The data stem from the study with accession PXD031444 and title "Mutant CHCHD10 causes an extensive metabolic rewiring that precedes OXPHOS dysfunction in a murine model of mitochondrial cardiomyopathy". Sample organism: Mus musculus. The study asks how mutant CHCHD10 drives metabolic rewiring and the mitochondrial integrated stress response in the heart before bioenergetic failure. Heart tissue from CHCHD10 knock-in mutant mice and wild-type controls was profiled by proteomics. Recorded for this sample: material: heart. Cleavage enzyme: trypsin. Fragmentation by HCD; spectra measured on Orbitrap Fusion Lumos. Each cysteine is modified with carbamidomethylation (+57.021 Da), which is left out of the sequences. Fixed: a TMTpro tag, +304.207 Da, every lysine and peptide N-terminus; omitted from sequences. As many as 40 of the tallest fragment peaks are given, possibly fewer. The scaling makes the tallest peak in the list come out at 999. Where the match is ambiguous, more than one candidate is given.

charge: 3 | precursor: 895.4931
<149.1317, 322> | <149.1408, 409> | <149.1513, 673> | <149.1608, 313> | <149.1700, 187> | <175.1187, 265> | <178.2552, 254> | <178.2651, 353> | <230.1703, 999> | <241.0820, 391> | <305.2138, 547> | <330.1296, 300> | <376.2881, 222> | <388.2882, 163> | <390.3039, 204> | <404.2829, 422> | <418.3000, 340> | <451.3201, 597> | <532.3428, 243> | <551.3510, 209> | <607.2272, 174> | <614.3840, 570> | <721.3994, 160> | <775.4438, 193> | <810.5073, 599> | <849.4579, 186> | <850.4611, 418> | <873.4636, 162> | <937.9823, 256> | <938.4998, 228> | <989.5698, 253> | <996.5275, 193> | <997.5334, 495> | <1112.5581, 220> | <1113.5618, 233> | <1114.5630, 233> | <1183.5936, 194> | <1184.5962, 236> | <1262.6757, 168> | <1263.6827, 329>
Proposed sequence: LNGWYMEKDEPVYK (almost certain)
Elemental formula: C106[13C]21H193N21[15N]6O33S
Intensity explained: 30%
Backbone bonds with an ion: 8 of 13
Source protein: Proteasome adapter and scaffold protein ECM29 (Ecpas, Q6PDI5)
Order not fixed by the main ion series: G3-W4, M6-D9, P11-V12
Ion assignments: 305.2138 = tag ion, 390.3039 = a1, 418.3000 = b1, 451.3201 = y1, 532.3428 = b2, 614.3840 = y2, 775.4438 = b4, 810.5073 = y4, 873.4636 = b9++, 937.9823 = b10++, 938.4998 = b5